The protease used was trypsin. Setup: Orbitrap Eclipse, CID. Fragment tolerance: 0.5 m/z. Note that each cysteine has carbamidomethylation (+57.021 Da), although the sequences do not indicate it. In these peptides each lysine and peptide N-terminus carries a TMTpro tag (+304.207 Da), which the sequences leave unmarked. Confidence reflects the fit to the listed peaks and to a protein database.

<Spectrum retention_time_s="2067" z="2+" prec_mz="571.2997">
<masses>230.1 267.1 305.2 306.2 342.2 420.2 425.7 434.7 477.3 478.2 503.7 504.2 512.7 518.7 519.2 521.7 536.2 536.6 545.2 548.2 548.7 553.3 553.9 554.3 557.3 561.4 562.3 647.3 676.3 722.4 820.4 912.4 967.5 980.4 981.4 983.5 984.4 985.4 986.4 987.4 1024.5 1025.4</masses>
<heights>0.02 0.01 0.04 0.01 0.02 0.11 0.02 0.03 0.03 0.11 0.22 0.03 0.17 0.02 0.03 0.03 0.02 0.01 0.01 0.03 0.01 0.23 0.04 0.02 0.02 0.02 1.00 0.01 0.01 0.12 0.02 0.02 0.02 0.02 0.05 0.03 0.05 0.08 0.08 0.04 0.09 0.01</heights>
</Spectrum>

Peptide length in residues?
7 residues.

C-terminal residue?
The residue is arginine (R).

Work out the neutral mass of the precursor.
Neutral mass: 1140.585 Da; formula: (m/z − 1.00728) × 2.

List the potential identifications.
DQQGSFR
ID confidence: 0.95

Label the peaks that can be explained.
722.4 → y6
420.2 → b1
548.2 → b2
820.4 → b5
967.5 → b6
305.2 → y2-NH3
562.3 → precursor-H2O^2

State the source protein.
Acetolactate synthase large subunit (KY5_2907c, A0A291Q8W4), residues 142 to 148.

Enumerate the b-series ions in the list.
b1, b2, b5 and b6.

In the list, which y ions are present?
y6.